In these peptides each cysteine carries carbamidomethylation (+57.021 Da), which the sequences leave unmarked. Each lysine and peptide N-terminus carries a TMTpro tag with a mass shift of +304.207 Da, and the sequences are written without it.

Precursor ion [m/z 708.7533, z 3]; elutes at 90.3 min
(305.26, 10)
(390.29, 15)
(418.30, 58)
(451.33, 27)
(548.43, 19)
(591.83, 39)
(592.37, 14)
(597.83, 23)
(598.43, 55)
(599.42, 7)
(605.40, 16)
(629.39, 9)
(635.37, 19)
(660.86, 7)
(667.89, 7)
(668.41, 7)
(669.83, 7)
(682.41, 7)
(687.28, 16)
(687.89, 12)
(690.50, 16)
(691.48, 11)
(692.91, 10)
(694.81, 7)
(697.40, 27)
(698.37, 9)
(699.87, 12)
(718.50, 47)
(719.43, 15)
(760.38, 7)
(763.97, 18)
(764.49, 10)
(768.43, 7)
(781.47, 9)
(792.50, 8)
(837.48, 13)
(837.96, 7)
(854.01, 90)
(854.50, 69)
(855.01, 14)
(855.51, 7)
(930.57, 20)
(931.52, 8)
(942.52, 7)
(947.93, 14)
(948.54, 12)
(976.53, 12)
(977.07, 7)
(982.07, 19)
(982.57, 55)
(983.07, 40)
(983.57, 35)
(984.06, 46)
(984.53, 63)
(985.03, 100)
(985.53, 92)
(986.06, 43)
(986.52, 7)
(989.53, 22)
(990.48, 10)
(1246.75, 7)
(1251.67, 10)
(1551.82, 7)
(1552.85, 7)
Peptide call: LPNYFVRPDLGPK (near certain)
Precursor mass error: -0.4 ppm; Matched intensity: 27%; Cleavages seen: 8 of 12; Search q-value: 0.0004; Protein: Lysine-specific demethylase 3A (KDM3A, Q9Y4C1); Protein positions: 1087-1099; Protein's organism: Homo sapiens; Precursor neutral mass: 2123.238 Da; Order not fixed by the main ion series: P2-N3, F5-R7, P8-D9
Labelled peaks: 390.29 a_1+ | 418.30 b_1+ | 451.33 y_1+ | 548.43 y_2+ | 597.83 b_7++ | 605.40 y_3+ | 629.39 b_3+ | 694.81 b_9-H2O++ | 718.50 y_4+ | 719.43 y_4+ M+1 | 760.38 b_10++ | 764.49 a_4+ | 792.50 b_4+ | 837.48 b_12++ | 854.01 y_12++ | 930.57 y_6+ | 931.52 y_6+ M+1

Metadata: Derived from Homo sapiens. Cleaved with trypsin. Fragmentation mode: CID. Fragment m/z values are accurate only to about 0.5.